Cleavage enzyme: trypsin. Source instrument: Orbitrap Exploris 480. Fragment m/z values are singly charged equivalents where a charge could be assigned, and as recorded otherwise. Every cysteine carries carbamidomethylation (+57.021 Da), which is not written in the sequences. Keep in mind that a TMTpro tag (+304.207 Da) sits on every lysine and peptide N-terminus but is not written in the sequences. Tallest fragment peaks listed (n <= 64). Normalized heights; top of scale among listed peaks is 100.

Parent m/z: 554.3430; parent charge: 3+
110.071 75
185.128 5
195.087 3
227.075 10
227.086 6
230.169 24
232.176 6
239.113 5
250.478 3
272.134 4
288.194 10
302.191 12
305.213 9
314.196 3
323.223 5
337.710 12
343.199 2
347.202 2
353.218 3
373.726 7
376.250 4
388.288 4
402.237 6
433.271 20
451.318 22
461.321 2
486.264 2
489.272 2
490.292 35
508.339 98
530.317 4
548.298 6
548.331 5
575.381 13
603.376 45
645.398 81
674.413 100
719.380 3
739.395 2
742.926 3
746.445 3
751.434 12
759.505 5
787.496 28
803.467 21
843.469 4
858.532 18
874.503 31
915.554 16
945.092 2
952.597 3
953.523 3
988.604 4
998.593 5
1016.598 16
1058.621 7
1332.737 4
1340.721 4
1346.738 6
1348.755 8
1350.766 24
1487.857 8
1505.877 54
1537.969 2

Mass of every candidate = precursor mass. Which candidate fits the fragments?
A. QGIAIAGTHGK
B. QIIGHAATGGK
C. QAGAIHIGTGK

The answer is A, QGIAIAGTHGK. Ion types: b and y; matched: 17 for A, 3 for B and 3 for C.

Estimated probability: 90%
Identified fragments:
451.318 → y1
508.339 → y2
645.398 → y3
746.445 → y4
373.726 → y4^2+
803.467 → y5
402.237 → y5^2+
874.503 → y6
1058.621 → y8
433.271 → b1
490.292 → b2
603.376 → b3
674.413 → b4
787.496 → b5
858.532 → b6
915.554 → b7
1016.598 → b8
998.593 → b8-H2O
575.381 → a3
759.505 → a5
988.604 → a8
548.331 → precursor-H2O^3+
185.128 → int IA
195.087 → int HG
239.113 → int TH
110.071 → immonium H
305.213 → intact tag